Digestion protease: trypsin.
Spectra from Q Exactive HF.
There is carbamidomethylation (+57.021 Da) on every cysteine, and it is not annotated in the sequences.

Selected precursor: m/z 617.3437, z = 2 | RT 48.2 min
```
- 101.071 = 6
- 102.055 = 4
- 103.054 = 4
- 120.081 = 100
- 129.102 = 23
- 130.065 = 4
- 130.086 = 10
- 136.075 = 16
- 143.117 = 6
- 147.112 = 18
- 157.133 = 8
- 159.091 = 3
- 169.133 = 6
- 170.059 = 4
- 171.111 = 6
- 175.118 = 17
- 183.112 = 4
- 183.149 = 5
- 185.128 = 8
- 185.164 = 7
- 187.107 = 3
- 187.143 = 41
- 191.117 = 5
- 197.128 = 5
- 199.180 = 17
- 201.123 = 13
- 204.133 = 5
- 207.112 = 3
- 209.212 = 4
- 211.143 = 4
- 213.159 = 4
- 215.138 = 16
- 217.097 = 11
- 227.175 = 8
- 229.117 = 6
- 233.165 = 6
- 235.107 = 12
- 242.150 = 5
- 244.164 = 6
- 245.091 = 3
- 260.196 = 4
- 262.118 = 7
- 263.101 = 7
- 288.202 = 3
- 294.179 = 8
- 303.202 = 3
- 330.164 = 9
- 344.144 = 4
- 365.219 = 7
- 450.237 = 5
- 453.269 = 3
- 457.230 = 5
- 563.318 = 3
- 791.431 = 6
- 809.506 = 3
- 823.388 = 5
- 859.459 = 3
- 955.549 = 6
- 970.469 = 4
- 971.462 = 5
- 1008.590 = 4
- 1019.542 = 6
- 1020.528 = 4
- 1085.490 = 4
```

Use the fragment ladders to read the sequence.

Since the precursor at m/z 617.3437 has charge 2+, its neutral mass is 1232.673 Da.

In the y series, reading runs from the C-terminus and begins at water plus a proton (19.018):
y1 147.112: +128.094 = K
y2 204.133: +57.021 = G
y3 303.202: +99.069 = V
y4 450.237: +147.035 = M(+15.99)
y5 563.318: +113.081 = L/I
y7 791.431: +228.113 = maybe D + L/I, or E + V, or M + P; order not shown
y9 1019.542: +228.111 = maybe D + L/I, or E + V, or M + P; order not shown
MH+ exceeds the last y ion by 214.14, corresponding to maybe L/I + T; order not shown

We read the b series from the N-terminus, starting from a proton (1.007):
b2 215.138: +214.131 = maybe L/I + T; order not shown
b3 330.164: +115.026 = D

Between the cleavages of b 330.164 and y 791.431, by the precursor mass: 113.09 = L/I

Putting the steps together: [214.131]DL[228.113]LM[+15.9949]VGK. This is not a full sequence. Read L as L or I.

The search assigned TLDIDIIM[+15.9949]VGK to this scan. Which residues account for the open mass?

The gap of 214.131 is TL, calculated 214.132.
The gap of 228.113 is DI, calculated 228.111.
Peptide mass: 1232.669 Da (calculated).

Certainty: 0.99
Peak annotations:
y1-H2O	129.102
y1-NH3	130.086
y1	147.112
y2-NH3	187.107
a2	187.143
b2-H2O	197.128
y2	204.133
b2	215.138
y3	303.202
b3	330.164
internal-DID	344.144
y4	450.237
internal-LDID	457.230
y5	563.318
y7	791.431
y9	1019.542